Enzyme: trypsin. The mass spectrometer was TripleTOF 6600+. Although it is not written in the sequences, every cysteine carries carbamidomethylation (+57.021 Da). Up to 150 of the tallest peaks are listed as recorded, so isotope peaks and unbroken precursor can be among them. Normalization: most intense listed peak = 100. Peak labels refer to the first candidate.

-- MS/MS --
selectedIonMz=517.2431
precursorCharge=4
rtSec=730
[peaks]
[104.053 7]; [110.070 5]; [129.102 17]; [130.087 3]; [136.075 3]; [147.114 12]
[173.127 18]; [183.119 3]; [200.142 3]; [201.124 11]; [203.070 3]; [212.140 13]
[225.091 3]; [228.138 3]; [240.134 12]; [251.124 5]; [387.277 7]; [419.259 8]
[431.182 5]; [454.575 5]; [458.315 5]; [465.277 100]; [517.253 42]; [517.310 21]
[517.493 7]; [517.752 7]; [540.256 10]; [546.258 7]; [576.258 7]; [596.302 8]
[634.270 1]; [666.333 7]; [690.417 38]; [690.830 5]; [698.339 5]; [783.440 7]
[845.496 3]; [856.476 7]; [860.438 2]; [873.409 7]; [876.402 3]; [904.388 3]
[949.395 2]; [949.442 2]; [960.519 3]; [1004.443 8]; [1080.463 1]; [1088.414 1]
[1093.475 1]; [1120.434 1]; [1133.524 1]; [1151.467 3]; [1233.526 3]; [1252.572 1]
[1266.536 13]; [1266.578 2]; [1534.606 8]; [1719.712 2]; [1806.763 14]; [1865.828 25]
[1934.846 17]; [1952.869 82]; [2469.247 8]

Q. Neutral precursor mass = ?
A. (m/z − 1.00728) × 4 = 2064.943 Da.

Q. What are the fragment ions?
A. 147.11 -> y1, 419.26 -> y4, 873.41 -> y8, 1004.44 -> y9, 576.26 -> y10^2+, 1266.54 -> y11, 1865.83 -> y16, 1952.87 -> y17, 201.12 -> b2, 431.18 -> b4, 129.10 -> y1-H2O, 130.09 -> y1-NH3, 1133.52 -> y10-H2O, 1934.85 -> y17-H2O, 173.13 -> a2, 104.05 -> imm(M), 110.07 -> imm(H)

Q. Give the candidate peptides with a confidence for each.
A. LSDDQKIDFMSHDDSGKK [99%]

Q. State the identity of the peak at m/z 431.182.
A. m/z 431.182 is identified as b4, representing the first 4 residues (LSDD), charge 1+.